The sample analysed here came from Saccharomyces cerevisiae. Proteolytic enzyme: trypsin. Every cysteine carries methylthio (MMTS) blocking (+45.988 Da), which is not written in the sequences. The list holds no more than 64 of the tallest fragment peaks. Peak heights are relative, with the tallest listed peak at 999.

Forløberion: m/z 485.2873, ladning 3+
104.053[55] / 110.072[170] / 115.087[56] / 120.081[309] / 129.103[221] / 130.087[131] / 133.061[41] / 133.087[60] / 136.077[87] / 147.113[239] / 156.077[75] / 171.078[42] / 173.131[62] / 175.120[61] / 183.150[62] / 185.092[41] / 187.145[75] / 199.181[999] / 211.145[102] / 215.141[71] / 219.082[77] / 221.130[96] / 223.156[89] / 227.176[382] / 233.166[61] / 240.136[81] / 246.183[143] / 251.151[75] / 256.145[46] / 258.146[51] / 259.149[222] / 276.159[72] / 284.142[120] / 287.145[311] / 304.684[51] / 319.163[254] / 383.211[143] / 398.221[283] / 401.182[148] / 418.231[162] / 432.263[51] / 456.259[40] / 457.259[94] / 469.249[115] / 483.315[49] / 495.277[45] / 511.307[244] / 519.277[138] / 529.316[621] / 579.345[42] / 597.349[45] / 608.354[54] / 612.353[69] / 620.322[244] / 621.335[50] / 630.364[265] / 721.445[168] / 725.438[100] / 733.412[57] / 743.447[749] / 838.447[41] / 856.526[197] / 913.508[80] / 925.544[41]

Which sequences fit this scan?
1) FIHIPLLTTVGDK (prob. 99%)

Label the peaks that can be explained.
imm(F) 120.081, b3 398.221, y3 319.163, b4 511.307, y6 620.322, y1 147.113, y1-H2O 129.103, imm(H) 110.072, b6 721.445, y4 418.231, y5 519.277, y1-NH3 130.087, internal TVG-H2O 240.136, a2 233.166, y7 733.412, b5 608.354, internal TVG 258.146, b5(2+) 304.684, y11(2+) 597.349, y9-H2O 925.544